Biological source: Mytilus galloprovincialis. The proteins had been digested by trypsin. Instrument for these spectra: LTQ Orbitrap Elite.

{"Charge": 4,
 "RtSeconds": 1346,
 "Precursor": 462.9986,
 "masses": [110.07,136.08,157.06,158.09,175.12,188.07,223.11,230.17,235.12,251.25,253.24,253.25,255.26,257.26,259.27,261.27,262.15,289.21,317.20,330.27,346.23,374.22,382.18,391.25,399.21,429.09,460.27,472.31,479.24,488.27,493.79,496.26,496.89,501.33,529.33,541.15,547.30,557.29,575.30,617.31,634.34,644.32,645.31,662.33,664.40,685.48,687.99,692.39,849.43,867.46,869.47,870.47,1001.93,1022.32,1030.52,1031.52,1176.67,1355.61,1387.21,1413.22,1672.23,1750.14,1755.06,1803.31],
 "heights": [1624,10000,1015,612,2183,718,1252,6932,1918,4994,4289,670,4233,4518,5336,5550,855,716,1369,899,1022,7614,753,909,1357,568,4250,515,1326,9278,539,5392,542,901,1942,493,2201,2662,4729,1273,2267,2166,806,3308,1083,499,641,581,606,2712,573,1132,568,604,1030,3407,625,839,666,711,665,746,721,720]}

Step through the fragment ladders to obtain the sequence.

The precursor is at m/z 462.9986, its charge is 4+, and its neutral mass is 1847.965 Da.

From the C-terminus, the y series, with water plus one proton (19.018) as its origin:
y1 175.12: +156.10 = R
y2 262.15: +87.03 = S
y3 399.21: +137.06 = H
y4 496.26: +97.05 = P
Taking the last y ion from MH+ leaves 1352.71 = a gap (residues unknown)

b ladder as read from the N-terminus, with a proton (1.007) as the base:
b1 317.20: +316.19 = S with the terminal +229.16
b2 374.22: +57.02 = G
b3 488.27: +114.05 = N
b4 575.30: +87.03 = S
b5 662.33: +87.03 = S

Given the precursor mass, the b ion at 662.33 and the y ion at 496.26 break bonds that are 691.39 apart: a gap (residues unknown)

Sequence with mass gaps: [TMT6plex]-SGNSS(691.39 Da)PHSR.

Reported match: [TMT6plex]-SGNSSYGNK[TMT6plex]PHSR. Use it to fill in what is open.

691.39 Da is YGNK[TMT6plex], whose residues add up to 691.386.
Calculated mass 1847.964 Da; observed 1847.965 Da.

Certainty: confident
Identified fragments: [(110.07, "H immonium"), (136.08, "Y immonium"), (158.09, "y1-NH3"), (175.12, "y1"), (230.17, "cleaved tag"), (235.12, "int. PH"), (262.15, "y2"), (289.21, "a1"), (317.20, "b1"), (346.23, "a2"), (374.22, "b2"), (382.18, "y3-NH3"), (399.21, "y3"), (460.27, "a3"), (472.31, "int. NK[TMT6plex]"), (479.24, "y4-NH3"), (488.27, "b3"), (496.26, "y4"), (529.33, "int. GNK[TMT6plex]"), (547.30, "a4"), (557.29, "b4-H2O"), (575.30, "b4"), (634.34, "a5"), (644.32, "b5-H2O"), (645.31, "b5-NH3"), (662.33, "b5"), (692.39, "int. YGNK[TMT6plex]")]